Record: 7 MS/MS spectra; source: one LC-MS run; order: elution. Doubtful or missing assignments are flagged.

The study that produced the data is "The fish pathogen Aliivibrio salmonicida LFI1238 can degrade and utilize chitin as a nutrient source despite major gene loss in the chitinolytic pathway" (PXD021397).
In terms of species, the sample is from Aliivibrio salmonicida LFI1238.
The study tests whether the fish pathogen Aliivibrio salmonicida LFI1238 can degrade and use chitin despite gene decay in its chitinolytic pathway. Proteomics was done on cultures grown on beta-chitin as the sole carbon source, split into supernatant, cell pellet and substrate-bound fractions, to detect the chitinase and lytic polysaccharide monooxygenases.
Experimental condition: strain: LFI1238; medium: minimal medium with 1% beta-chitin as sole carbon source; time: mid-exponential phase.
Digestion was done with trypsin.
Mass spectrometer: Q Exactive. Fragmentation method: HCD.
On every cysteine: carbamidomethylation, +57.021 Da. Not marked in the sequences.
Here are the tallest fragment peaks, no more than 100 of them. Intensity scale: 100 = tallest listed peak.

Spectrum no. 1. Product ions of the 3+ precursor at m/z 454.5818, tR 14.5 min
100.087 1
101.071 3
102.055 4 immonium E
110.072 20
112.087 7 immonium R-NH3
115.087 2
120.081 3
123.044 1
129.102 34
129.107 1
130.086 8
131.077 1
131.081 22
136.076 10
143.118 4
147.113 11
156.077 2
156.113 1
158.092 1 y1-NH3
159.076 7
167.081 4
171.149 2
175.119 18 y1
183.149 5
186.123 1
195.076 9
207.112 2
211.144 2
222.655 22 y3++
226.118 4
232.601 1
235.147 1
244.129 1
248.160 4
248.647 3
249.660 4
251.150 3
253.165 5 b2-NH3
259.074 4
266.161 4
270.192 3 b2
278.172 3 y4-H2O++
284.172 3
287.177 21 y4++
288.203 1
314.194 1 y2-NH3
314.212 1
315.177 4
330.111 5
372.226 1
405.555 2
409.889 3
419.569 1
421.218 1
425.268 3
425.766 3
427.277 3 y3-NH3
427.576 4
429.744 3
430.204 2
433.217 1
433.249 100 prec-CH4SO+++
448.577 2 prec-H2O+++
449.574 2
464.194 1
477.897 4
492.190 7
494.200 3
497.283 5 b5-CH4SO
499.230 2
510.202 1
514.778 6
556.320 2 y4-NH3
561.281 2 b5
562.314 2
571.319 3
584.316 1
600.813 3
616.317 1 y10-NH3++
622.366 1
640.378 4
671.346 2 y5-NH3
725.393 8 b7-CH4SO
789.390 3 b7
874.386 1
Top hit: IRGSM[+15.9949]LDEIRR (confidence 99%)
Share of listed intensity explained: 44%; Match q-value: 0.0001; Order taken from the database: I1-R2, G3-M5, L6-D7, I9-R10

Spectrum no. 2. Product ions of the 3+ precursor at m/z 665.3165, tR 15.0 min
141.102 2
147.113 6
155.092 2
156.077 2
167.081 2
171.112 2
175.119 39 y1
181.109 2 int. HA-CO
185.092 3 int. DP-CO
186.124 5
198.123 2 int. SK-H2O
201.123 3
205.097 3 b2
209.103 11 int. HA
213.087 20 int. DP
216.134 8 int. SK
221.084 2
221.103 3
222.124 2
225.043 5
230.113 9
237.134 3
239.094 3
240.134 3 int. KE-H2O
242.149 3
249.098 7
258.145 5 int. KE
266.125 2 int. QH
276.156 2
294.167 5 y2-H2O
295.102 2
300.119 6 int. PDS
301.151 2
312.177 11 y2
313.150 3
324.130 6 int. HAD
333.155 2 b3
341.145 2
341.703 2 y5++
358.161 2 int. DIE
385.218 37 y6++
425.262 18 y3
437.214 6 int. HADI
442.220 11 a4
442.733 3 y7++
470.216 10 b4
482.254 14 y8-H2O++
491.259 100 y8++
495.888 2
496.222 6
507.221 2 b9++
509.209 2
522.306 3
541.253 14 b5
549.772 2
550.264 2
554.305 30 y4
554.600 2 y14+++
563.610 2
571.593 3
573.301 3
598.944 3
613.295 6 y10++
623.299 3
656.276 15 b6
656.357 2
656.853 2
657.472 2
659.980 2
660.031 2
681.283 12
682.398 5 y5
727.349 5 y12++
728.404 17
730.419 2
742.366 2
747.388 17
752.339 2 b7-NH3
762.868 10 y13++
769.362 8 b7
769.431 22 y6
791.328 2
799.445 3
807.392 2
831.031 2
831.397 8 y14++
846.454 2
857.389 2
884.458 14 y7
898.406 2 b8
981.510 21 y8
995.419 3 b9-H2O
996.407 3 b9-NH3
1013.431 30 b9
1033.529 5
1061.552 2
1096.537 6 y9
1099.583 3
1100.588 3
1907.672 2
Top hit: FGQHADIEDPDSKEIHR (confidence 99%)
Share of listed intensity explained: 74%; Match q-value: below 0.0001; Order taken from the database: F1-G2

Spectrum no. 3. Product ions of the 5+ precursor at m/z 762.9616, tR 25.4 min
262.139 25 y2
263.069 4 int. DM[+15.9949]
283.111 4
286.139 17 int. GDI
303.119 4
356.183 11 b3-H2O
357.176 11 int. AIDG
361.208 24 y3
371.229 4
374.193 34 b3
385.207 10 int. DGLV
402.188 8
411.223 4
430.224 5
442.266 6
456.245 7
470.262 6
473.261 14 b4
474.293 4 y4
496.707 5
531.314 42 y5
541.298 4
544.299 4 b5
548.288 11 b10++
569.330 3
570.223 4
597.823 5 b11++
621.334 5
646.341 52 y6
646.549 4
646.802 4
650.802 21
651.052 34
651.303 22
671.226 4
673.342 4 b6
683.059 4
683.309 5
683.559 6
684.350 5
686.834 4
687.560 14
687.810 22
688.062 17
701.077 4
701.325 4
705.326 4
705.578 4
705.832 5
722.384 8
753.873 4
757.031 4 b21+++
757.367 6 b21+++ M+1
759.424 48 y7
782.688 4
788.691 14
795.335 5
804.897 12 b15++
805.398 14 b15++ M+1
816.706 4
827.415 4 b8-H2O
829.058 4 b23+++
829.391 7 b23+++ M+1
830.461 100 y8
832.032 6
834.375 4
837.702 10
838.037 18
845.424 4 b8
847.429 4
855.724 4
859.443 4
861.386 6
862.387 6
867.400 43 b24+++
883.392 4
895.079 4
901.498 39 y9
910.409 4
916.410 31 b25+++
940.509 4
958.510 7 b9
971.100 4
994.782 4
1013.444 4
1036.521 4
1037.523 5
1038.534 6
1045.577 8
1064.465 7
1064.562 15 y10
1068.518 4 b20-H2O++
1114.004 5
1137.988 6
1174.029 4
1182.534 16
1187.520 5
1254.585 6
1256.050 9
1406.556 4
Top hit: VHHVAEATLHVNQGDIHAHSDSEDM[+15.9949]YAAIDGLVDK (confidence 99%)
Share of listed intensity explained: 57%; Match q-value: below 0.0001; Order taken from the database: V1-H3, A7-T8, N12-D15, I16-D21, S22-E23, D34-K35

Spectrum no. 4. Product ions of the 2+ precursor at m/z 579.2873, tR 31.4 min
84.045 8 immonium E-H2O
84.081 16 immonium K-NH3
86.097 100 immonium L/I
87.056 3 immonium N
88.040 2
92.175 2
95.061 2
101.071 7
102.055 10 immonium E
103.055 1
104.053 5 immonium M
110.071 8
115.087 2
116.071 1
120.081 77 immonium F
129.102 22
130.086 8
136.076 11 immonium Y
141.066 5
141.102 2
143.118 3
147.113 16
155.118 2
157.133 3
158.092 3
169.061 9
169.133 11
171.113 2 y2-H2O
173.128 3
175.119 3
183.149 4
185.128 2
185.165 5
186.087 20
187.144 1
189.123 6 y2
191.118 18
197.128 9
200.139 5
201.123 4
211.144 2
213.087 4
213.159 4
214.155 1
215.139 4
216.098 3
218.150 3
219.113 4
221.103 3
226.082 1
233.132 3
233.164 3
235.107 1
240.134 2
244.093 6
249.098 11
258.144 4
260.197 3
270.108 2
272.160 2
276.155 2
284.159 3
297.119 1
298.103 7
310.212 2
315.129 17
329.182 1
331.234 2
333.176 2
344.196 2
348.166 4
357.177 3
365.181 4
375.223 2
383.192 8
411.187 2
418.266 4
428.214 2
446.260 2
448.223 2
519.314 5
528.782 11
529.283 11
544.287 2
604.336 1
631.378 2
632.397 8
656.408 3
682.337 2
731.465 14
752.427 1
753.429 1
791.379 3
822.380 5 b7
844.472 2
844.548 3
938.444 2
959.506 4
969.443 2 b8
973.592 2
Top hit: KYMNGVEFIG (confidence 60%) or something unlisted (confidence 40%)
Further peaks fit a co-eluting peptide: ANEIVLTSLAK, charge 2, m/z 579.84; its peaks: y1 = 147.113; b2 = 186.087; y2 = 218.150; b3 = 315.129; y3 = 331.234; y4 = 418.266; b4 = 428.214; y5 = 519.314; y6 = 632.397; y7 = 731.465; y8 = 844.548; y9 = 973.592

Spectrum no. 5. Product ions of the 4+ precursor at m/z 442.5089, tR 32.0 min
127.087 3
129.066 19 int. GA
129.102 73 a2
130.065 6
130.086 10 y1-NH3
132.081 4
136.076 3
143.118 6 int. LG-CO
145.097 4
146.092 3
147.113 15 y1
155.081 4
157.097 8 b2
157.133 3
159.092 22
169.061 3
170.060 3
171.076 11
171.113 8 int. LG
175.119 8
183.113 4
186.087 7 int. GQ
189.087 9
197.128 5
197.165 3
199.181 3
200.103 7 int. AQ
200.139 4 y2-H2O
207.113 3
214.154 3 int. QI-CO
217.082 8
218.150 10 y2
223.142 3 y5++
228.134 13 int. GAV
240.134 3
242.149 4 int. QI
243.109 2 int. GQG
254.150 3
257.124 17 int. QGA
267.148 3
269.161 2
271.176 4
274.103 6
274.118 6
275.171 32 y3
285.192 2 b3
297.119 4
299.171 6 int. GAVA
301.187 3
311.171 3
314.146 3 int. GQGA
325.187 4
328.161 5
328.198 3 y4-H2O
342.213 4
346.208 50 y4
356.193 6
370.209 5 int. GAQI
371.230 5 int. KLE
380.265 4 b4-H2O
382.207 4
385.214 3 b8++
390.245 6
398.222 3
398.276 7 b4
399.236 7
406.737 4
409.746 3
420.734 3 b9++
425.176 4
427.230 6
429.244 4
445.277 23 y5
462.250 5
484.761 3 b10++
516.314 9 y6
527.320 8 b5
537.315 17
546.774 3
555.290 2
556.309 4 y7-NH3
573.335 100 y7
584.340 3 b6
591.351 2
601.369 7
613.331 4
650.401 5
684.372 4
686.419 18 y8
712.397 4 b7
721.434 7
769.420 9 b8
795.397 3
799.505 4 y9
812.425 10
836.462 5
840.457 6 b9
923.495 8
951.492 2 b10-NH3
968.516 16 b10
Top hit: GVKLEGQGAQILGAVAGAK (confidence 99%)
Share of listed intensity explained: 65%; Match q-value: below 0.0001; Order taken from the database: G1-V2
Further peaks fit a co-eluting peptide: TDWSDAIFSKR, charge 3, m/z 442.56; its peaks: y1 = 175.119; b2 = 217.082; y3 = 390.245; y4 = 537.315; y5 = 650.401; y6 = 721.434; y7 = 836.462; y8 = 923.495

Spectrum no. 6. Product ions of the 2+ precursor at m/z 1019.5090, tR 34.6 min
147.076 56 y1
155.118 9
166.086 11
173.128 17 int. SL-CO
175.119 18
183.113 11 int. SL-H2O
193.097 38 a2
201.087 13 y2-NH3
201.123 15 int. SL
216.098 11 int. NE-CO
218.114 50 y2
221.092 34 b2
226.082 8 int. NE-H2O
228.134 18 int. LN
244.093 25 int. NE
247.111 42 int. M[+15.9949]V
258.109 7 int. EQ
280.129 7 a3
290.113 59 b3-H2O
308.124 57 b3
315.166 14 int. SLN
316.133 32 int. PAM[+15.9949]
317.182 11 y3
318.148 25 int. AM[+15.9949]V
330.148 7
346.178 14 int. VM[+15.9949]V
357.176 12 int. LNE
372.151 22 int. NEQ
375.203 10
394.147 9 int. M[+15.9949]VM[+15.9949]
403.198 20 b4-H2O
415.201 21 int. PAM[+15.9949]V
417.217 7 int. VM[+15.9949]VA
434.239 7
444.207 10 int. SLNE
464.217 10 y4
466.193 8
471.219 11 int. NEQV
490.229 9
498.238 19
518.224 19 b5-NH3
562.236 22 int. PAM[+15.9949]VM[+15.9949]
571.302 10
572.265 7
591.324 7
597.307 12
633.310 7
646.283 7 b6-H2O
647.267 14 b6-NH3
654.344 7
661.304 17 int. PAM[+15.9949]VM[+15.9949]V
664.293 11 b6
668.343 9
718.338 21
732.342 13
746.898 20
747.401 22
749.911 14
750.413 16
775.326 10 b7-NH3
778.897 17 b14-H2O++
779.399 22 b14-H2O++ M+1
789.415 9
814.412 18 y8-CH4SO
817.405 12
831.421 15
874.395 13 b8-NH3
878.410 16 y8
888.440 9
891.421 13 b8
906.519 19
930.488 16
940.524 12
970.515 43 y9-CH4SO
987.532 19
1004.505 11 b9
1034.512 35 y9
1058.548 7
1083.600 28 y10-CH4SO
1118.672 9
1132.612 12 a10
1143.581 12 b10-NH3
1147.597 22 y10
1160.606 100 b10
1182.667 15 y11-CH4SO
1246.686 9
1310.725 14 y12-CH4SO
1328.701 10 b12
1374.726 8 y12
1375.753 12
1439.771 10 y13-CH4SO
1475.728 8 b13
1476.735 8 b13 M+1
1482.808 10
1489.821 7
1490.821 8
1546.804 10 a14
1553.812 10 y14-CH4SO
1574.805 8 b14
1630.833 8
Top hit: GYSLNEQVIRPAM[+15.9949]VM[+15.9949]VAQ (confidence 99%)
Share of listed intensity explained: 74%; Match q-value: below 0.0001; Order taken from the database: G1-Y2, L4-E6, Q7-V8, P11-A12

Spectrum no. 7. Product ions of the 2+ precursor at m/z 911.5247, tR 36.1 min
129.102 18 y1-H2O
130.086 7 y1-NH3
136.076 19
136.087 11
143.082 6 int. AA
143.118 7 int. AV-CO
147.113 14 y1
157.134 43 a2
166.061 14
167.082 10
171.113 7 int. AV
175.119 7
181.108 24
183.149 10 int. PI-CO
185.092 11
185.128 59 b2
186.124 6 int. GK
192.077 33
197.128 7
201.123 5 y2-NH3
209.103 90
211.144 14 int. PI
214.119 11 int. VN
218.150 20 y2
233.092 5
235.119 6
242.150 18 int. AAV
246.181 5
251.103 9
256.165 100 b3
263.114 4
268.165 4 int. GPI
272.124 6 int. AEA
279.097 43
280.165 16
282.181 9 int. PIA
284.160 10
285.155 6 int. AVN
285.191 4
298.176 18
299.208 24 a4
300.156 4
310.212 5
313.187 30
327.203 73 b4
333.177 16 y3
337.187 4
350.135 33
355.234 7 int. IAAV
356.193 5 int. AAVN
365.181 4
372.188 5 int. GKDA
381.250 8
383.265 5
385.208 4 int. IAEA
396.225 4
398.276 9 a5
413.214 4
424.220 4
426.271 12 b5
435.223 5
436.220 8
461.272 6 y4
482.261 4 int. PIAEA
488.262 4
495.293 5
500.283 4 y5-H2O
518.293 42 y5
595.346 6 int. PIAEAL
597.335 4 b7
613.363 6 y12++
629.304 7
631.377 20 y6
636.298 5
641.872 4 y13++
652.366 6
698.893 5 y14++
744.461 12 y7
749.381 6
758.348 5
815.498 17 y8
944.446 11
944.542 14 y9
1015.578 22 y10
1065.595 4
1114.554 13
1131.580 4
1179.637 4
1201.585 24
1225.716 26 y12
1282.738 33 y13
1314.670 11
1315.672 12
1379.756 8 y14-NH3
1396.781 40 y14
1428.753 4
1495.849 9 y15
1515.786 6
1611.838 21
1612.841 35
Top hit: AIAAVNGPIAEALIGKDAK (confidence 99%)
Share of listed intensity explained: 55%; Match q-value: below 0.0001; Order taken from the database: A1-I2, P8-I9
Further peaks fit a co-eluting peptide: AHPSLLSGLSVEYYGAR, charge 2, m/z 910.47; its peaks: y1 = 175.119; b2 = 209.103; y5 = 629.304; y6 = 758.348; y8 = 944.446; y10 = 1114.554; y11 = 1201.585; y12 = 1314.670; y15 = 1611.838